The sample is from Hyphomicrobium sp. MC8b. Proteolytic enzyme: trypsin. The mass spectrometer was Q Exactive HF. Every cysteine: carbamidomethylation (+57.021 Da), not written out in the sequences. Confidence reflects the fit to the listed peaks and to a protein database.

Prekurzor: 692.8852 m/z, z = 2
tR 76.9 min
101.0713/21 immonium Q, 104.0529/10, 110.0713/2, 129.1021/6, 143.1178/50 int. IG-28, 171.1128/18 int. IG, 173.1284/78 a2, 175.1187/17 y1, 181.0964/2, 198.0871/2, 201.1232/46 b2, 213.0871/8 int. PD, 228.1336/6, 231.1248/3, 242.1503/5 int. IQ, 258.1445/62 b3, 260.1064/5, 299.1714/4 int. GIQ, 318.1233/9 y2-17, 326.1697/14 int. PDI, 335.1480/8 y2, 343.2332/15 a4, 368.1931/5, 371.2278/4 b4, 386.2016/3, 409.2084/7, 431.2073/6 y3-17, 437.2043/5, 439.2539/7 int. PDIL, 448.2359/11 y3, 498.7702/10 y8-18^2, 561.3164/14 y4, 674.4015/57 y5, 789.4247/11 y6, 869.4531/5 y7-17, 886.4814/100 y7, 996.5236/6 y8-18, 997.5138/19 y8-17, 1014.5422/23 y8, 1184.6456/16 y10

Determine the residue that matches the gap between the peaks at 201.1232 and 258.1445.
Measured gap 57.0213 versus residue mass 57.0215: a match to glycine (G).

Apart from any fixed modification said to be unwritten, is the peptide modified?
No reportable modification.

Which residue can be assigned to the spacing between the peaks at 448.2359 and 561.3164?
That is a gap of 113.0805, so it matches leucine or isoleucine (L/I) (residue mass 113.0841).

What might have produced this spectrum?
* SIGIQPDILLCR (99%)

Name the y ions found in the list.
y1, y2, y3, y4, y5, y6, y7, y8 and y10.

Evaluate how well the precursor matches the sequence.
Error +1.0 ppm vs. calculated m/z 692.8845.